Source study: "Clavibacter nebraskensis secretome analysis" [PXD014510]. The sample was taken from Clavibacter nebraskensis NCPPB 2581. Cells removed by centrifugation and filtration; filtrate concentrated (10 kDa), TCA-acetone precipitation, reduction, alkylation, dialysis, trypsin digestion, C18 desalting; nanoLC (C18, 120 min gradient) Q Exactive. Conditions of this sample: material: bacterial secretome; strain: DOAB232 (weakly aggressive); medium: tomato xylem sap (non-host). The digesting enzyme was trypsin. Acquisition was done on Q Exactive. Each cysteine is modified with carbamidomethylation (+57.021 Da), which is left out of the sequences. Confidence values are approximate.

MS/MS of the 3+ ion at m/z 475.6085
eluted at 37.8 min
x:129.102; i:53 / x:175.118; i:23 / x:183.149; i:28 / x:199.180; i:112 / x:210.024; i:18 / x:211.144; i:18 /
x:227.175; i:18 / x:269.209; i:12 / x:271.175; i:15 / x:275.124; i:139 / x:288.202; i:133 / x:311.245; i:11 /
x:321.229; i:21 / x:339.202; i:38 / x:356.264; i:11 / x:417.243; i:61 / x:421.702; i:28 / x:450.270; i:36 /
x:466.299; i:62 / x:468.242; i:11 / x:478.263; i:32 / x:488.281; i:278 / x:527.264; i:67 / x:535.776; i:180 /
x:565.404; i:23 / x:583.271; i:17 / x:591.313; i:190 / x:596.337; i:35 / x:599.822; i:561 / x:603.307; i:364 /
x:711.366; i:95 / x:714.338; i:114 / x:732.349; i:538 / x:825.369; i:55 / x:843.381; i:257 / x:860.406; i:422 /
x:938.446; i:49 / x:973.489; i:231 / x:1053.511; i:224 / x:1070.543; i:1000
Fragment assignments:
* 1070.543 = y9
* 599.822 = y10++
* 732.349 = y6
* 860.406 = y7
* 603.307 = y5
* 488.281 = y4
* 843.381 = y7-NH3
* 973.489 = y8
* 1053.511 = y9-NH3
* 591.313 = y10-NH3++
* 535.776 = y9++
* 288.202 = y2
* 714.338 = y6-H2O
* 199.180 = a2
* 527.264 = y9-NH3++
* 417.243 = y3
* 339.202 = int(PLQ)
* 421.702 = y7-H2O++
* 183.149 = int(PL-CO)
* 175.118 = y1
* 565.404 = b5
* 211.144 = int(PL)
* 227.175 = b2
* 583.271 = int(PLQED)
* 271.175 = y2-NH3
* 468.242 = int(PLQE)
Suggested sequence: LIKPLQEDAELR
How sure: confident, 99%
Modified residues: none | Elemental formula: C63H109N17O20 | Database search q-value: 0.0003 | Organism: Clavibacter nebraskensis | Observed mass: 1423.804 Da